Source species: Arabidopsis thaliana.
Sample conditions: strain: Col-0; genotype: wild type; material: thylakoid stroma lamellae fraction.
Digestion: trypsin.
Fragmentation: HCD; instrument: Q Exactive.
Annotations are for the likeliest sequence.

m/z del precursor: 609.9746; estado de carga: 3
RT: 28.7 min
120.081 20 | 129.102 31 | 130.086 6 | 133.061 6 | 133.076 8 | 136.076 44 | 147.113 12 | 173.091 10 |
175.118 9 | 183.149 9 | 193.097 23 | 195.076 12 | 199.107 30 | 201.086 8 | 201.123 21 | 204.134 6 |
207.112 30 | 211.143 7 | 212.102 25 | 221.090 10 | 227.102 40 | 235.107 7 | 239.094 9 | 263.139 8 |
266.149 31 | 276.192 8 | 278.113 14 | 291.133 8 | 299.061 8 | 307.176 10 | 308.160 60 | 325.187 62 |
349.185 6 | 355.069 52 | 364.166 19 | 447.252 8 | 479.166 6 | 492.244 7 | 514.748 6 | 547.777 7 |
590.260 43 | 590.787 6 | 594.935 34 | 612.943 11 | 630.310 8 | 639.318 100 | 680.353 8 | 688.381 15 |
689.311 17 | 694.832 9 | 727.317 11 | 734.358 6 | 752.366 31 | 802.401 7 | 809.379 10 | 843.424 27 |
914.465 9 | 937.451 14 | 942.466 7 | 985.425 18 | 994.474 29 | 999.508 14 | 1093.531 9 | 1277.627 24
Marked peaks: 147.113 = y1, 204.134 = y2, 364.166 = y3, 590.260 = y5, 727.317 = y6, 937.451 = y8, 994.474 = y9, 590.787 = y11^2, 1277.627 = y12, 639.318 = y12^2, 752.366 = y14^2, 212.102 = b2, 325.187 = b3, 129.102 = y1-H2O, 130.086 = y1-NH3, 630.310 = y12-H2O^2, 694.832 = y13-H2O^2, 195.076 = b2-NH3, 307.176 = b3-H2O, 308.160 = b3-NH3, 183.149 = PI-CO internal, 199.107 = PE-CO internal, 211.143 = PI internal, 227.102 = PE internal
Top hit: NPIPEPSVGPLHPEC[Carbamidomethyl]GK [high]
Mods: carbamidomethylation on C15
Elemental formula: C80H126N22O25S
Calculated mass: 1826.8985 Da
Share of listed intensity explained: 52%
Bonds covered: 11 of 16
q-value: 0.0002
Protein match: Protein TRIGALACTOSYLDIACYLGLYCEROL 2, chloroplastic (TGD2, Q9LTR2)
Position in protein: 205-221
Protein's organism: Arabidopsis thaliana
Neutral mass: 1826.902 Da